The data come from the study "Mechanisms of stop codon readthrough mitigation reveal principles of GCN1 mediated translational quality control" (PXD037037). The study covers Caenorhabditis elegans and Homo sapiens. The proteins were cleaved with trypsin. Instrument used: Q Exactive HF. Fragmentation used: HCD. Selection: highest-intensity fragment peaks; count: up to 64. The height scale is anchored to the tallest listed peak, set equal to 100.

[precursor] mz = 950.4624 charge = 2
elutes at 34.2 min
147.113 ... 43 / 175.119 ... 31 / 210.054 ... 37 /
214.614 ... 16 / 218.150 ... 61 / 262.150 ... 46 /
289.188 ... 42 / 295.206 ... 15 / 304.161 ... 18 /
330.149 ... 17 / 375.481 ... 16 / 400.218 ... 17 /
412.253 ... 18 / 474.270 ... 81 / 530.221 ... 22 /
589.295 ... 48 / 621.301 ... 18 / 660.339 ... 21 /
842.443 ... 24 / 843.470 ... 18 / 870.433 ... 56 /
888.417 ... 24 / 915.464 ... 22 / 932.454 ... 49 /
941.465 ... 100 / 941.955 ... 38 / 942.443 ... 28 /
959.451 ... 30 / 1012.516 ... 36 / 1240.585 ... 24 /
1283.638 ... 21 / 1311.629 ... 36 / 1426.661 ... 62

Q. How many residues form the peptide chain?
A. Length: 18 residues.

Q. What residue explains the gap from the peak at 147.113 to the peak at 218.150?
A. The interval measures 71.037 and matches alanine (A), residue mass 71.037.

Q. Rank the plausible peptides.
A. EERDQVLAANNAN[Deamidated]GQAAK
Match confidence: confident, 99%

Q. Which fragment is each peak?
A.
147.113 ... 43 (y1) / 175.119 ... 31 (none) / 210.054 ... 37 (none) /
214.614 ... 16 (none) / 218.150 ... 61 (y2) / 262.150 ... 46 (none) /
289.188 ... 42 (y3) / 295.206 ... 15 (none) / 304.161 ... 18 (none) /
330.149 ... 17 (none) / 375.481 ... 16 (none) / 400.218 ... 17 (y4-NH3) /
412.253 ... 18 (QVLA internal) / 474.270 ... 81 (y5) / 530.221 ... 22 (b4) /
589.295 ... 48 (y6) / 621.301 ... 18 (none) / 660.339 ... 21 (y7) /
842.443 ... 24 (a7) / 843.470 ... 18 (none) / 870.433 ... 56 (b7) /
888.417 ... 24 (y9) / 915.464 ... 22 (none) / 932.454 ... 49 (none) /
941.465 ... 100 (b8) / 941.955 ... 38 (precursor-NH3^2) / 942.443 ... 28 (none) /
959.451 ... 30 (y10) / 1012.516 ... 36 (b9) / 1240.585 ... 24 (b11) /
1283.638 ... 21 (a12) / 1311.629 ... 36 (b12) / 1426.661 ... 62 (b13)

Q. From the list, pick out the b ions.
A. b4, b7, b8, b9, b11, b12 and b13.

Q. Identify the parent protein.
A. Probable V-type proton ATPase subunit H 2 (vha-15, Q22494, Caenorhabditis elegans), residues 62 to 79.